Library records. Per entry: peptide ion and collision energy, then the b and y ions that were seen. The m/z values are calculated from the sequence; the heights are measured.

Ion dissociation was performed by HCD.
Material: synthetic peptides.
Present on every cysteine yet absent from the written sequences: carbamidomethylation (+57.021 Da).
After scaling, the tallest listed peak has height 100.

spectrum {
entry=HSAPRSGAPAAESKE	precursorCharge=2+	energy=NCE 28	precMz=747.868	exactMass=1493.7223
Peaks
674.342	100.00 b14++
1132.549	30.00 b12
363.187	25.00 y3
610.294	21.00 b13++
225.098	17.00 b2
764.380	17.00 b8
566.778	15.00 b12++
679.339	15.00 y14++
276.155	12.00 y2
731.357	12.00 y7
1199.601	10.00 y12
1219.581	10.00 b13
1270.639	10.00 y13
296.135	9.00 b3
1003.507	9.00 b11
635.823	7.00 y13++
932.470	7.00 b10
492.230	5.00 y4
502.257	5.00 b11++
563.267	4.00 y5
}

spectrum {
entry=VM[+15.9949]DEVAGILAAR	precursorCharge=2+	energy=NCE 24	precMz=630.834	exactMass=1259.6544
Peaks
671.420	100.00 y7
1014.558	77.00 y10
600.383	64.99 y6
247.111	62.01 b2
491.181	47.00 b4
430.277	36.01 y4
770.488	36.01 y8
590.249	30.00 b5
581.300	27.00 y11++
317.193	18.99 y3
362.138	18.99 b3
661.286	16.00 b6
899.531	13.00 y9
246.156	12.00 y2
831.392	10.00 b8
543.361	7.00 y5
175.119	6.00 y1
718.308	4.00 b7
944.476	4.00 b9
1161.593	2.00 y11
}

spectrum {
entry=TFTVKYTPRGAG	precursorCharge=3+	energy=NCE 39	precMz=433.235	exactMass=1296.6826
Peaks
721.363	100.00 y7
457.252	75.98 y5
849.458	50.00 y8
558.299	47.00 y6
249.123	21.00 b2
360.199	16.00 y4
425.233	13.00 y8++
948.526	6.00 y9
229.130	3.00 y5++
350.171	3.00 b3
525.291	2.00 y10++
147.076	1.00 y2
204.098	1.00 y3
}

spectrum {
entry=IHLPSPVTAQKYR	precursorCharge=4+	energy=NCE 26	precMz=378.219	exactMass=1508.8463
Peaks
481.775	100.00 y8++
364.234	74.02 b3
383.714	73.00 y6++
321.519	54.98 y8+++
251.150	41.99 b2
433.248	41.99 y7++
766.421	36.01 y6
548.319	21.00 b5
466.277	15.00 y3
594.336	15.00 y4
665.373	14.00 y5
338.182	13.00 y2
333.190	12.00 y5++
175.119	6.00 y1
865.489	6.00 y7
274.663	5.00 b5++
323.190	5.00 b6++
525.291	5.00 y9++
297.672	3.00 y4++
461.287	2.00 b4
573.817	2.00 y10++
231.147	1.00 b4++
}

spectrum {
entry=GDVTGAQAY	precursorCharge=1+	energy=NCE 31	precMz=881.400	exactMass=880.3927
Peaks
501.230	100.00 b6
182.081	96.00 y1
373.172	79.00 b4
381.177	48.00 y3
272.124	43.99 b3
700.326	43.99 b8
629.289	35.01 b7
430.193	33.01 b5
253.118	17.00 y2
610.283	11.00 y6
452.214	7.00 y4
173.056	6.00 b2
509.235	6.00 y5
}

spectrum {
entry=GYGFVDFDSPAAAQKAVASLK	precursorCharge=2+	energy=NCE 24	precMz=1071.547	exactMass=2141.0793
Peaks
1154.689	100.00 y12
1241.721	83.01 y13
418.266	50.98 y4
961.505	49.00 y19++
901.373	46.00 b8
1356.748	45.00 y14
809.925	40.99 y16++
1618.844	37.99 y16
347.229	37.01 y3
425.182	37.01 b4
524.250	33.01 b5
1503.817	32.01 y15
859.460	31.01 y17++
752.412	29.00 y15++
915.562	27.00 y9
988.405	27.00 b9
639.277	26.00 b6
786.346	22.00 b7
278.114	21.00 b3
588.372	20.00 y6
517.334	18.01 y5
986.599	18.01 y10
844.525	14.00 y8
716.466	13.00 y7
932.994	12.00 y18++
1724.828	12.00 b17
260.197	11.00 y2
1717.912	11.00 y17
998.494	9.00 b20++
1227.532	8.00 b12
1795.865	8.00 b18
221.092	7.00 b2
1057.636	7.00 y11
147.113	6.00 y1
621.364	6.00 y13++
1156.495	6.00 b11
1625.759	6.00 b16
1426.627	5.00 b14
1043.036	4.00 y20++
1298.569	4.00 b13
577.848	3.00 y12++
941.952	3.00 b19++
1554.722	3.00 b15
678.878	2.00 y14++
862.918	2.00 b17++
1085.457	2.00 b10
1882.897	2.00 b19
}